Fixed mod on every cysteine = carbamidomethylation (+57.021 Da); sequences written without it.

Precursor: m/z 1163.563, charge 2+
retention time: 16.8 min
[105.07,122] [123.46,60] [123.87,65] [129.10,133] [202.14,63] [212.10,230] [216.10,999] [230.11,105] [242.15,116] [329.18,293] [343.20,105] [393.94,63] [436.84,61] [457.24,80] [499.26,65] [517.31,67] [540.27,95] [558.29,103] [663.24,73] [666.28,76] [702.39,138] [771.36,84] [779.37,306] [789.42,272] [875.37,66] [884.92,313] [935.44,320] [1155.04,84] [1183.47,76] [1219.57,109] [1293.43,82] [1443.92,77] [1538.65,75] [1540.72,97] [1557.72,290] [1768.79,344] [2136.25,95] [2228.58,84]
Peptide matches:
* SQIQTPNPNQDQWSGQNAKGK | strong, 90%
Modified residues: none
Molecular formula: C97H152N32O35
Monoisotopic mass: 2325.1098 Da
Explained intensity: 72%
Bond coverage: 8 of 20
From protein: Semenogelin-2 (SEMG2, Q02383)
Species: Homo sapiens
Residues whose order the peaks leave open: S1-Q2, P6-N7, P8-W13, G15-Q16, N17-K21
Peak identities:
[105.07,122][?] [123.46,60][?] [123.87,65][?] [129.10,133][y1-H2O+] [202.14,63][?] [212.10,230][int(PN)] [216.10,999][b2+] [230.11,105][int(QT)] [242.15,116][int(QI)] [329.18,293][b3+] [343.20,105][int(IQT)] [393.94,63][?] [436.84,61][?] [457.24,80][b4+] [499.26,65][?] [517.31,67][y5+] [540.27,95][b5-H2O+] [558.29,103][b5+] [663.24,73][?] [666.28,76][int(PNPNQD)] [702.39,138][y7+] [771.36,84][?] [779.37,306][y14++] [789.42,272][y8+] [875.37,66][?] [884.92,313][y16++] [935.44,320][y17++] [1155.04,84][precursor-NH3++] [1183.47,76][?] [1219.57,109][?] [1293.43,82][?] [1443.92,77][?] [1538.65,75][?] [1540.72,97][y14-NH3+] [1557.72,290][y14+] [1768.79,344][?] [2136.25,95][?] [2228.58,84][?]

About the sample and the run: The sample was sourced from Homo sapiens. Sample details: material: ejaculated spermatozoa. Digestion protease: trypsin. The fragmentation method was HCD.